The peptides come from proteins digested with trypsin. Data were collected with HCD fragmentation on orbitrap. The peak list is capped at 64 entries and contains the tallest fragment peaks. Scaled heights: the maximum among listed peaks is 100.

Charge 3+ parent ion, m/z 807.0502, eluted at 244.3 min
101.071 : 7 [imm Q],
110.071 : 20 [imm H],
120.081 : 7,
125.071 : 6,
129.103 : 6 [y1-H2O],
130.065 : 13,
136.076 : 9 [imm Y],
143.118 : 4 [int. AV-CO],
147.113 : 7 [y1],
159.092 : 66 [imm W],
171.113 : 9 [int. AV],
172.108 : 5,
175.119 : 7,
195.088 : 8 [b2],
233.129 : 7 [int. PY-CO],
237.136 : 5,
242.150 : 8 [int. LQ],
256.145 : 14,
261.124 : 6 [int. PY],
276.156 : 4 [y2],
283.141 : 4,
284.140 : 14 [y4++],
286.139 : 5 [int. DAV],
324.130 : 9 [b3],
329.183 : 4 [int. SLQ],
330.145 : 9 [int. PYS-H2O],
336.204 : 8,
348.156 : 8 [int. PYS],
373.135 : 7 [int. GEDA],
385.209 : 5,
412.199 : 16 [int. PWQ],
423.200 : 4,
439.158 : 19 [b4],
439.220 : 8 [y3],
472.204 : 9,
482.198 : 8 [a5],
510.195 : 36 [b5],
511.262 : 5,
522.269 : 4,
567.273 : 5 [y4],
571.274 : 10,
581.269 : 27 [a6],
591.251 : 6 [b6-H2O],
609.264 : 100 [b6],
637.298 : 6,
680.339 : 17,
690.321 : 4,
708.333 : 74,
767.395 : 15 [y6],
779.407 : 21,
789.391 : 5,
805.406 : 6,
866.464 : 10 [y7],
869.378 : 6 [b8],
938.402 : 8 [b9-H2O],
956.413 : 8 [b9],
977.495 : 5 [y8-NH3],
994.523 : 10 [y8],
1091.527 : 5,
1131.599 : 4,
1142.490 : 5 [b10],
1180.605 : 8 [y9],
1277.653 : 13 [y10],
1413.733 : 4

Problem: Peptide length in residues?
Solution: 20 residues long.

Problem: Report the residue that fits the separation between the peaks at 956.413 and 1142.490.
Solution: Subtraction gives 186.077, which matches the residue mass of tryptophan (W) (186.079).

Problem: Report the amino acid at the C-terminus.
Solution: K (lysine).

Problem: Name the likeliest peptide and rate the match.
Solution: HGEDAVPYSWPWQVSLQYEK
Est. probability: 0.99

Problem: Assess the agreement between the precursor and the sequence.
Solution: A theoretical m/z of 807.0500 puts the error at +0.3 ppm.

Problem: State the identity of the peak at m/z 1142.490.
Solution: What appears at m/z 1142.490 is b10, namely the first 10 residues (HGEDAVPYSW), charge 1+.

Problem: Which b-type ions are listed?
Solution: b2, b3, b4, b5, b6, b8, b9 and b10.

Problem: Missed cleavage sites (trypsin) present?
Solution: Missed cleavages: none.